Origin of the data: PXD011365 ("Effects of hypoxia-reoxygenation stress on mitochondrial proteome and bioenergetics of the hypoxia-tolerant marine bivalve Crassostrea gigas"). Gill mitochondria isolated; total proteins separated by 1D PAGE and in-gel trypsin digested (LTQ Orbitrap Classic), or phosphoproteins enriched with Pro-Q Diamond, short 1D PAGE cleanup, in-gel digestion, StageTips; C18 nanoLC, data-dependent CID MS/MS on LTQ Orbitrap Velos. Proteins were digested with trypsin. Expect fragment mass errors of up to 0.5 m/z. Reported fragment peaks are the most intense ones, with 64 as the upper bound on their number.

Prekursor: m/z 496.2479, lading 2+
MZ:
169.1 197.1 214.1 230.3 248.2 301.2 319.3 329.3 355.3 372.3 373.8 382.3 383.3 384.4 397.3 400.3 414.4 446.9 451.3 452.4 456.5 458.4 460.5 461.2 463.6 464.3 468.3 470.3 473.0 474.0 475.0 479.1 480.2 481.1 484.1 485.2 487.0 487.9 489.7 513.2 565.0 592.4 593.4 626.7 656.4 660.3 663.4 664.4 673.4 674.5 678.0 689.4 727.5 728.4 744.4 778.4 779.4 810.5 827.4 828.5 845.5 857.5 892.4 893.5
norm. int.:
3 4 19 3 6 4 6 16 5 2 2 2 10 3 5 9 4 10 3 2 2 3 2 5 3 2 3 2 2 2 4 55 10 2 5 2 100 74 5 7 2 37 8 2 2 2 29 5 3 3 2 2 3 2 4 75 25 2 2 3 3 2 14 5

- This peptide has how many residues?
  Peptide length = 9 residues.

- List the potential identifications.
  1. VNDALC(+57.02)ATK [99%]

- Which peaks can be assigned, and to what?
  b2-NH3+ 197.1, b2+ 214.1, y2-H2O+ 230.3, y2+ 248.2, y3+ 319.3, b3+ 329.3, b4-NH3+ 383.3, b4-NH3+ M+1 384.4, b4+ 400.3, y8++ 446.9, y4-H2O+ 461.2, y4+ 479.1, y4+ M+1 480.2, precursor-H2O++ 487.0, y5+ 592.4, y5+ M+1 593.4, y6+ 663.4, y6+ M+1 664.4, b6+ 673.4, b7+ 744.4, y7+ 778.4, y7+ M+1 779.4, b8-H2O+ 827.4, b8-NH3+ 828.5, b8+ 845.5, y8+ 892.4, y8+ M+1 893.5